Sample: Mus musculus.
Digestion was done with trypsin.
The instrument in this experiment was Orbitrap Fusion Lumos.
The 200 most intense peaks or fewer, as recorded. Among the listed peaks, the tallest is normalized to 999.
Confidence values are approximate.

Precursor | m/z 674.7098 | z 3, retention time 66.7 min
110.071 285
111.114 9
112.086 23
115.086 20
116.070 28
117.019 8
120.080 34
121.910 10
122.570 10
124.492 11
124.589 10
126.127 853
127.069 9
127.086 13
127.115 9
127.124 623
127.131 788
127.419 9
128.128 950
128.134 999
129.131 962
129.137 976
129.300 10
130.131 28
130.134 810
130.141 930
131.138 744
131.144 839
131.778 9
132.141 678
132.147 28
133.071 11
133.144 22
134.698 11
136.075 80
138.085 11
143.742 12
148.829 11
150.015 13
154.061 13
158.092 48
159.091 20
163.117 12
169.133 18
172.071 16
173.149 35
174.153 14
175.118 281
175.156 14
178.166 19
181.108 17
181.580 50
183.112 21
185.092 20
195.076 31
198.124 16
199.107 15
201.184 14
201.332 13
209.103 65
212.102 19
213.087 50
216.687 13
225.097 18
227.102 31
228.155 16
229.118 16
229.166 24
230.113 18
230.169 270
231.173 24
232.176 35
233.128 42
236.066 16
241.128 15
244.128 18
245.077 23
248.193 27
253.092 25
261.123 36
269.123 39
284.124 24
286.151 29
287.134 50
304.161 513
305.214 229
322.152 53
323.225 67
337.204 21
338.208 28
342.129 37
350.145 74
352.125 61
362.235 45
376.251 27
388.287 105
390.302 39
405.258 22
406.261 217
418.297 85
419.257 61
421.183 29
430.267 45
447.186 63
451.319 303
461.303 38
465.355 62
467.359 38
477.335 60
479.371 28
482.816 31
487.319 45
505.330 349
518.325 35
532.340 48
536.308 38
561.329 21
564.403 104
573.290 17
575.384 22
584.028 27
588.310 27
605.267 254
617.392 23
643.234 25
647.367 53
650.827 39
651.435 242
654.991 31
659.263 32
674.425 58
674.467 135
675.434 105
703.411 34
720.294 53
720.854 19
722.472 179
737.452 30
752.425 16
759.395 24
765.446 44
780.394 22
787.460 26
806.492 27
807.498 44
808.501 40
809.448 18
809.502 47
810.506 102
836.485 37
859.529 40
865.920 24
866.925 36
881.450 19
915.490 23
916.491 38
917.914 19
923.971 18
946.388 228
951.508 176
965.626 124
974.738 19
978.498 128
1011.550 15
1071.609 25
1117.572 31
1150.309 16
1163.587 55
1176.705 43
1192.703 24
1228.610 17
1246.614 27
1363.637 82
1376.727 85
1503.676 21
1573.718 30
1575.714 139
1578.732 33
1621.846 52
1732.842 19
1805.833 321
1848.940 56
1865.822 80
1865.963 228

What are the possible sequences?
1) (+304.21)-TVPYADPDHASLK(+304.21) [0.99]

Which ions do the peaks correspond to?
* 451.319 = y1+
* 564.403 = y2+
* 651.435 = y3+
* 722.472 = y4+
* 859.529 = y5+
* 430.267 = y5++
* 1071.609 = y7+
* 536.308 = y7++
* 759.395 = y11++
* 406.261 = b1+
* 505.330 = b2+
* 765.446 = b4+
* 836.485 = b5+
* 951.508 = b6+
* 1163.587 = b8+
* 650.827 = b9++
* 487.319 = b2-H2O+
* 720.854 = b11-H2O++
* 477.335 = a2+
* 737.452 = a4+
* 284.124 = int ADP
* 350.145 = int PDH
* 421.183 = int PDHA
* 447.186 = int PYAD
* 659.263 = int PYADPD
* 110.071 = imm. H
* 136.075 = imm. Y
* 305.214 = cleaved tag
* 126.127 = tag reporter
* 127.124 = tag reporter
* 127.131 = tag reporter
* 128.128 = tag reporter
* 128.134 = tag reporter
* 129.131 = tag reporter
* 129.137 = tag reporter
* 130.131 = tag reporter
* 130.134 = tag reporter
* 130.141 = tag reporter
* 131.138 = tag reporter
* 131.144 = tag reporter
* 132.141 = tag reporter
* 132.147 = tag reporter
* 133.144 = tag reporter
Apparently also in the isolation window: (+304.21)-IK(+304.21)DPDAAK(+304.21)PEDWDER (4+), giving y1+ 175.118, y2+ 304.161, y4+ 605.267, y5+ 720.294, y7+ 946.388, b3+ 965.626, y12+ 1732.842